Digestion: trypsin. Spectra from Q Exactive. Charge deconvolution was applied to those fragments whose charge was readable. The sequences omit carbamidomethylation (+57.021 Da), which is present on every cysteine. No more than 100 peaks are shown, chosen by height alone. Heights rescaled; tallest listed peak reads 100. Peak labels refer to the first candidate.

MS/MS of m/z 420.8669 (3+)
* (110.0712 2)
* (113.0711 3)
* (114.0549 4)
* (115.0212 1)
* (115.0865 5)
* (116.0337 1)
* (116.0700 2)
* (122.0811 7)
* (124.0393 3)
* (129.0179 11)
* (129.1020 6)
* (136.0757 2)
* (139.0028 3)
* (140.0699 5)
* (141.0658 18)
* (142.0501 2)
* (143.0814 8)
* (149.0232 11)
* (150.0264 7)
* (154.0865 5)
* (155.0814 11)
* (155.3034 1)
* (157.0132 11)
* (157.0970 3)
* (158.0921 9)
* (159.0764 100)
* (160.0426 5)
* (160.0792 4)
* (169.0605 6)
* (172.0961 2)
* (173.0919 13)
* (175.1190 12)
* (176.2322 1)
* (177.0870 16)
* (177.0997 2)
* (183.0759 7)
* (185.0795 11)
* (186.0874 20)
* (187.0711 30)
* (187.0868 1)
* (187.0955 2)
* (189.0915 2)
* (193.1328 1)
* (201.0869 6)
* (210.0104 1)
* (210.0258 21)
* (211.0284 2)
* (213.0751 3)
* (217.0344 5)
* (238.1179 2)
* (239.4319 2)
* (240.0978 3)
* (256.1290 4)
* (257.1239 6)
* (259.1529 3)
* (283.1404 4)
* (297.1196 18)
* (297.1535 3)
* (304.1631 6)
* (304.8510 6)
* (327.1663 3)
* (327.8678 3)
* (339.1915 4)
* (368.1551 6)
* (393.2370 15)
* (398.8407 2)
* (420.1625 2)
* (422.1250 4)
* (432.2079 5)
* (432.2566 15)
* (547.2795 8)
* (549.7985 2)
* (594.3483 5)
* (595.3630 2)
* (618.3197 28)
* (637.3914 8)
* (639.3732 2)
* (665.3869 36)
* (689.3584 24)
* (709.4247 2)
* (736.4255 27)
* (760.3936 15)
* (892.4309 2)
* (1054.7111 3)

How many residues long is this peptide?
Length: 12 residues.

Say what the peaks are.
y1-NH3 = 158.0921 | a2 = 159.0764 | a2 iso1 = 160.0792 | b2-H2O = 169.0605 | y1 = 175.1190 | b2 = 187.0711 | int(ANA) = 257.1239 | y2 = 304.1631 | y3 = 432.2566 | y4 = 547.2795 | y5 = 618.3197 | y6 = 689.3584 | y7 = 760.3936

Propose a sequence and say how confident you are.
DAEANAAADKER - 99%

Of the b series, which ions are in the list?
b2.